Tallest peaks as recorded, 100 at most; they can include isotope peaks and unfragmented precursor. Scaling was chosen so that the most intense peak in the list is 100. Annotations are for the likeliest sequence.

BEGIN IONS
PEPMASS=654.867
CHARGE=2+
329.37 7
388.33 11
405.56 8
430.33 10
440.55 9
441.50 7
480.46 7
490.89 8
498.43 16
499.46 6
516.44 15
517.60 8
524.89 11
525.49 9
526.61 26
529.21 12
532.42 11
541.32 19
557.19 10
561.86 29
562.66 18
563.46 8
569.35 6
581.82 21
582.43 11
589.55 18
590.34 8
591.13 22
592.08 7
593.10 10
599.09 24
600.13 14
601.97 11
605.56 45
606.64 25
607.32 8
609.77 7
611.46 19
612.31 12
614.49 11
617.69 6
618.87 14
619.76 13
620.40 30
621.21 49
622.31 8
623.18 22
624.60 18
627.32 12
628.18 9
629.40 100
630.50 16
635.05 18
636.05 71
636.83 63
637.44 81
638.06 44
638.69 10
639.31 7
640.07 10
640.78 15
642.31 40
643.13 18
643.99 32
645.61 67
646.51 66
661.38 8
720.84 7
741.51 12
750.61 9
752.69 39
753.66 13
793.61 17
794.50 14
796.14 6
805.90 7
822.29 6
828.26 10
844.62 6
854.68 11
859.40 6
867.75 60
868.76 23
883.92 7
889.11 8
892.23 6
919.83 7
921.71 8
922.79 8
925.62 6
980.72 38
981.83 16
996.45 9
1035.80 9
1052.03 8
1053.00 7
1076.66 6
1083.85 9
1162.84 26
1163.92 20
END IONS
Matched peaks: 388.33 y3, 516.44 y4, 752.69 y6, 867.75 y7, 980.72 y8, 526.61 y9++, 605.56 y11++, 329.37 b4, 793.61 b8, 921.71 b9, 1162.84 b11, 498.43 y4-H2O, 645.61 precursor-H2O++, 753.66 y6 M+1, 868.76 y7 M+1, 981.83 y8 M+1, 1163.92 b11 M+1
Match: VSAALDVHQIQK
Assignment confidence: high
Molecular formula: C57H97N17O18 | Theoretical neutral mass: 1307.7197 Da | Share of listed intensity explained: 24% | Bond coverage: 8 of 11 | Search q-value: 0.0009 | Stretches of unproven order: S2-A3, V7-H8, I10-Q11

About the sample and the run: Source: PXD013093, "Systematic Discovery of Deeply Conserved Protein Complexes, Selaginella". In terms of species, the sample is from Selaginella moellendorffii. Sample details: run type: fraction series; material: green tissue; extract: native protein extract, size exclusion chromatography; fraction: SEC fraction 03. Protein digestion was performed with trypsin. The spectra were recorded on Orbitrap Fusion Lumos. Fragment tolerance: 0.5 m/z.